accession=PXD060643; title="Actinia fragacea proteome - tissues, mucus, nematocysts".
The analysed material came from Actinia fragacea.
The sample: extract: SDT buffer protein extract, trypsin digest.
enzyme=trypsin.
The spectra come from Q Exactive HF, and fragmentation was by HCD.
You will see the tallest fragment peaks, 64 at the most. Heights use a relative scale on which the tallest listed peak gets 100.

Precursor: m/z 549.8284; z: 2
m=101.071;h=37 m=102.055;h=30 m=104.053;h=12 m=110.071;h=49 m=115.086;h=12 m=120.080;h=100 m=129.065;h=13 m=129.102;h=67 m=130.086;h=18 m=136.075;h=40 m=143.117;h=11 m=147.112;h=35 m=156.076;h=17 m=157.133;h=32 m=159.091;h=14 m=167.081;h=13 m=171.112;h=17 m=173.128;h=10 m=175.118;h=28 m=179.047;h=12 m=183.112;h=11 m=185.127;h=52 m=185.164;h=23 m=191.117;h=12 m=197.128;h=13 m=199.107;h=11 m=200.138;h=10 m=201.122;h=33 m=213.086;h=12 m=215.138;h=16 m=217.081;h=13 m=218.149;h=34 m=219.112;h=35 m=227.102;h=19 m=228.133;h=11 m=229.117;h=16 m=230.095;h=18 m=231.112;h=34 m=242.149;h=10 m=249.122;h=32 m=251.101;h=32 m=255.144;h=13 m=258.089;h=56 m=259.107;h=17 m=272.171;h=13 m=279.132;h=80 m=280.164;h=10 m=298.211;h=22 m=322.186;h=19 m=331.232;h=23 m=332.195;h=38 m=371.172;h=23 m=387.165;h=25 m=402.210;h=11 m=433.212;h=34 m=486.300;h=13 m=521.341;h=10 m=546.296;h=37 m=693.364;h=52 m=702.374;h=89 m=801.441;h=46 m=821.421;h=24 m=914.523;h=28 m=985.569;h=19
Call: IALVSETLPR
Confidence: near certain, 99%
PTMs: none
Chemical formula: C49H87N13O15
Precursor mass error: -2.0 ppm
Share of listed intensity explained: 22%
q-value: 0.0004
Protein: Protein NipSnap homolog 1-like (LOC116293613, A0A6P8HWA2)
Position in protein: 89-98
Measured neutral mass: 1097.642 Da
Cleavage: one end was not made by the enzyme
Fragment matches: Imm-E 102.055 | a2 157.133 | y1 175.118 | b2 185.127 | y2-NH3 255.144 | y2 272.171 | b3 298.211 | y4 486.300 | y6 702.374 | y7 801.441 | y8 914.523 | y9 985.569